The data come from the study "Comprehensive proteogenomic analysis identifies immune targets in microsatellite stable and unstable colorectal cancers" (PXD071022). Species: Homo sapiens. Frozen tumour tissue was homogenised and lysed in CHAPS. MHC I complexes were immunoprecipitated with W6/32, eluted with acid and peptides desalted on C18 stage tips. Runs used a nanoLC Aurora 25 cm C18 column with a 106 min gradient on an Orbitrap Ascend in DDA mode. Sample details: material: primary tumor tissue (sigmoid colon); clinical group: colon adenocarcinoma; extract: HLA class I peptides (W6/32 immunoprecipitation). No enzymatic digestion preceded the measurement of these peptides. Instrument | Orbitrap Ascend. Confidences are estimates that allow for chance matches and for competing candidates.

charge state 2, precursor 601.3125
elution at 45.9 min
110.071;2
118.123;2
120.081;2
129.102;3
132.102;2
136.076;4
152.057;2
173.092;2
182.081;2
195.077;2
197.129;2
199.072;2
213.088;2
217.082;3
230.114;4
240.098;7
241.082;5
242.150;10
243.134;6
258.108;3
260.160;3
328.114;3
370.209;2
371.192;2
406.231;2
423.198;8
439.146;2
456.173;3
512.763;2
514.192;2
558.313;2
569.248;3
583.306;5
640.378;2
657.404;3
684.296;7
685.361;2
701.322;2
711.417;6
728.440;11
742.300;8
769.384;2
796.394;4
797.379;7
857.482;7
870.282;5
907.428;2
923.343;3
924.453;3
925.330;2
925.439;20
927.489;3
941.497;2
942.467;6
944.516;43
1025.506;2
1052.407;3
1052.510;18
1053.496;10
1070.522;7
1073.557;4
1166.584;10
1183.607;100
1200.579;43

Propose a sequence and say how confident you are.
QESEARIQQL (confident)

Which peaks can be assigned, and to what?
132.102 → y1
199.072 → internal ES-H2O
217.082 → internal ES
230.114 → a2
240.098 → b2-H2O
241.082 → b2-NH3
242.150 → y2-H2O
243.134 → y2-NH3
258.108 → b2
260.160 → y2
328.114 → b3-NH3
370.209 → y3-H2O
371.192 → y3-NH3
456.173 → b4-H2O
640.378 → y5-NH3
657.404 → y5
684.296 → b6-NH3
701.322 → b6
711.417 → y6-NH3
728.440 → y6
796.394 → b7-H2O
797.379 → b7-NH3
857.482 → y7
924.453 → b8-H2O
925.439 → b8-NH3
927.489 → y8-NH3
942.467 → b8
944.516 → y8
1052.510 → b9-H2O
1053.496 → b9-NH3
1070.522 → b9
1073.557 → y9

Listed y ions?
y1, y2, y5, y6, y7, y8 and y9.

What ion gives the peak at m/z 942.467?
What appears at m/z 942.467 is b8, namely the first 8 residues (QESEARIQ), charge 1+.